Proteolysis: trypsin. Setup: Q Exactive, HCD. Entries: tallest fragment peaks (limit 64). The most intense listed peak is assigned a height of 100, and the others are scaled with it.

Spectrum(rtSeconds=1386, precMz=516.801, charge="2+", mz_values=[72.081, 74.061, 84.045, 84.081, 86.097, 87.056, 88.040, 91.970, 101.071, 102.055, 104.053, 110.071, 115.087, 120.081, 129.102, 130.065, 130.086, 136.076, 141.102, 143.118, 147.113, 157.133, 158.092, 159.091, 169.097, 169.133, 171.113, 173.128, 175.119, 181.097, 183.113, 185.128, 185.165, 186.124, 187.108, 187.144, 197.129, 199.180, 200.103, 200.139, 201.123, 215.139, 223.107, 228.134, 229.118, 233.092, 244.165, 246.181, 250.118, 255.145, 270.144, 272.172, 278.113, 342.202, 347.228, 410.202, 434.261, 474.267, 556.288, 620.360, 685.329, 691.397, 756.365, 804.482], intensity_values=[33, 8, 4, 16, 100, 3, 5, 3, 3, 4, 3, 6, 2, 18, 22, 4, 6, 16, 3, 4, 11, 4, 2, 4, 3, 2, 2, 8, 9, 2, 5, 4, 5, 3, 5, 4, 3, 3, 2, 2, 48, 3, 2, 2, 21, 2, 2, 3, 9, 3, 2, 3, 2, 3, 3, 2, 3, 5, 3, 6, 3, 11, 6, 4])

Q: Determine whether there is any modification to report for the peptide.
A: No, there is none to report.

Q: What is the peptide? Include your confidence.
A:
  DLIASVSTVK	99%

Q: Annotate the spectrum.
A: y1 (147.113) | y2 (246.181) | y3 (347.228) | y4 (434.261) | y6 (620.360) | y7 (691.397) | y8 (804.482) | b2 (229.118) | b3 (342.202) | y1-H2O (129.102) | y1-NH3 (130.086) | a1 (88.040) | a2 (201.123) | IA-CO internal (157.133) | SV-H2O internal (169.097) | IA internal (185.128) | SV internal (187.108) | imm V (72.081) | imm T (74.061) | imm K-NH3 (84.081) | imm L/I (86.097)